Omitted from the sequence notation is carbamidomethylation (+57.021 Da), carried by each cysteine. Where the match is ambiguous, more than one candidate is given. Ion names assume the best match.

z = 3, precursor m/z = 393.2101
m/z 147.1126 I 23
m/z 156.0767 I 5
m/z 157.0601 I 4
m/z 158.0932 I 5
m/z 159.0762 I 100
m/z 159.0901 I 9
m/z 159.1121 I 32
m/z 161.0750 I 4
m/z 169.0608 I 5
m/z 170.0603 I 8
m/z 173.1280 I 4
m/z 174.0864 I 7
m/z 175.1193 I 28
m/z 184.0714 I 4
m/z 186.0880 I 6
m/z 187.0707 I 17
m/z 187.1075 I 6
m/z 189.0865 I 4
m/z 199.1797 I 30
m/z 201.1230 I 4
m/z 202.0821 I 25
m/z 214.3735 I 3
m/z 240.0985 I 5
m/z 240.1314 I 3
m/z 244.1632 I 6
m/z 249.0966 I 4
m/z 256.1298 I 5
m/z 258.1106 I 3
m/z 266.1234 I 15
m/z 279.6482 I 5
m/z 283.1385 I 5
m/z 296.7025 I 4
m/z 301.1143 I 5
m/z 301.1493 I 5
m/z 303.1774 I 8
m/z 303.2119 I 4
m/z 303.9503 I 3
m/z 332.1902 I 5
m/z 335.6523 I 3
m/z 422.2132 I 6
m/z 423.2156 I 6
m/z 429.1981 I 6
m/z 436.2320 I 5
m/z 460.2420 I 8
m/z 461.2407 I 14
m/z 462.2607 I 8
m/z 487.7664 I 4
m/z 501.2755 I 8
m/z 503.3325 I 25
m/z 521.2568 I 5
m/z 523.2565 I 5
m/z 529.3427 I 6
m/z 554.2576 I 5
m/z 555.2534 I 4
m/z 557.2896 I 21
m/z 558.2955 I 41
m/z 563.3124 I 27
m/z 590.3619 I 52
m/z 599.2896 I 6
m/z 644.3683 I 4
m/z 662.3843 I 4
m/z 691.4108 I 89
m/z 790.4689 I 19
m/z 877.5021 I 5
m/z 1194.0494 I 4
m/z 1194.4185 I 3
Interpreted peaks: 147.1126 -> y1 +K, 303.2119 -> y2 +R, 503.3325 -> y4 +SL, 590.3619 -> y5 +S, 691.4108 -> y6 +T, 790.4689 -> y7 +V, 877.5021 -> y8 +S, 187.0707 -> b2 +DA, 301.1143 -> b3 +N, 487.7664 -> y9-NH3²⁺, 169.0608 -> b2-H2O, 159.0762 -> a2, 158.0932 -> internal AN-CO, 159.1121 -> internal SV-CO, 173.1280 -> internal VT-CO, 174.0864 -> internal NS-CO, 184.0714 -> internal NS-H2O, 186.0880 -> internal AN, 187.1075 -> internal SV, 189.0865 -> internal TS, 201.1230 -> internal VT, 202.0821 -> internal NS, 283.1385 -> internal NSV-H2O, 301.1493 -> internal NSV
Peptide candidates:
  DANSVTSSLRK 99%
Calculated monoisotopic mass: 1176.6099 Da | Intensity explained: 56% | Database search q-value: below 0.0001 | Source protein: eIF5-mimic protein 1 (BZW2, Q9Y6E2) | Organism: Homo sapiens | Measured neutral mass: 1176.608 Da | Order taken from the database: D1-A2, S8-L9

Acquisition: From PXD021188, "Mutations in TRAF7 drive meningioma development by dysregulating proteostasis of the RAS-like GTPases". The analysed material came from Homo sapiens. The study asks how loss of the E3 ubiquitin ligase TRAF7, mutated in meningioma, rewires the proteome of primary meningeal cells. These shotgun proteome runs likely compare TRAF7 knockdown (shTRAF7) with GFP control knockdown (shGFP), in triplicate. Conditions of this sample: material: primary meningeal cells; extract: tryptic digest, total proteome. The protease here was trypsin. The mass spectrometer was Q Exactive HF.